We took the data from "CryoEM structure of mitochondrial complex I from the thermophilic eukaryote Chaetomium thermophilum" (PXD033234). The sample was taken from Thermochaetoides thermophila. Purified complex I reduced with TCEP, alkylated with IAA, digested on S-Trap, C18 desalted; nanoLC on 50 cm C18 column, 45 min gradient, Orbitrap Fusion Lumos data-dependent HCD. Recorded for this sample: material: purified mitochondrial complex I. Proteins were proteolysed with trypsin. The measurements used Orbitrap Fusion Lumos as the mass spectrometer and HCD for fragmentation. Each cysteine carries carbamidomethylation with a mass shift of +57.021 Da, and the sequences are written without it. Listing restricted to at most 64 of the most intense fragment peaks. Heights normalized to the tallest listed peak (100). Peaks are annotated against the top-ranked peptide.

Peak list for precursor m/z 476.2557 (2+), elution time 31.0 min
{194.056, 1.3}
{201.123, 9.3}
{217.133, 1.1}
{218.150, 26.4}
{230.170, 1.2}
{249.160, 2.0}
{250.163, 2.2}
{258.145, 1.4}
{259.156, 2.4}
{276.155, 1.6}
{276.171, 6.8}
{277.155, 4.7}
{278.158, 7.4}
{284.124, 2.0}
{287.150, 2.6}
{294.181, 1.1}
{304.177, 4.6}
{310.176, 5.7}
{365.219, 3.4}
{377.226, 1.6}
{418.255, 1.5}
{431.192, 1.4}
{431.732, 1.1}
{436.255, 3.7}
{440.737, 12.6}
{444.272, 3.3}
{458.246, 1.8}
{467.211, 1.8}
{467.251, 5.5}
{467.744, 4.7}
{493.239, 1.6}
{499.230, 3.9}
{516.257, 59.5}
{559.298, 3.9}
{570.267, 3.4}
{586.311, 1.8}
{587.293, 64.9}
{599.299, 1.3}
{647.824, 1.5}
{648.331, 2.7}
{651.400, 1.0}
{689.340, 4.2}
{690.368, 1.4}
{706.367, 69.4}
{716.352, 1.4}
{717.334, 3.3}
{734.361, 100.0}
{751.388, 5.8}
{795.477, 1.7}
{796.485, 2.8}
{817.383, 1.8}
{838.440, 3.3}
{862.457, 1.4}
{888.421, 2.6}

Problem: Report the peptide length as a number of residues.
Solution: Peptide length = 8 residues.

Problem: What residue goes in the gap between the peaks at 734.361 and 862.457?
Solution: Between the peaks lies a gap of 128.096, matching lysine (K), for which the residue mass is 128.095.

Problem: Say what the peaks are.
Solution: 734.361 (b(6)); 706.367 (a(6)); 587.293 (b(5)); 516.257 (b(4)); 218.150 (y(2)); 201.123 (y(2)-NH3); 276.171 (int FK); 467.251 (prec-H2O^2); 467.744 (prec-NH3^2); 304.177 (b(2)); 559.298 (a(5)); 499.230 (b(4)-NH3); 436.255 (y(4)); 570.267 (b(5)-NH3); 365.219 (y(3)); 717.334 (b(6)-NH3); 648.331 (y(6)); 287.150 (b(2)-NH3); 284.124 (int PDA); 716.352 (b(6)-H2O); 862.457 (b(7)); 431.192 (int FPDA); 431.732 (b(7)^2)

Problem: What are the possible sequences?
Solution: {"RFPDAFKA": 0.99}

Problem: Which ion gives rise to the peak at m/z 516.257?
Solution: Identity of m/z 516.257: b(4) - the first 4 residues (RFPD), charge 1+.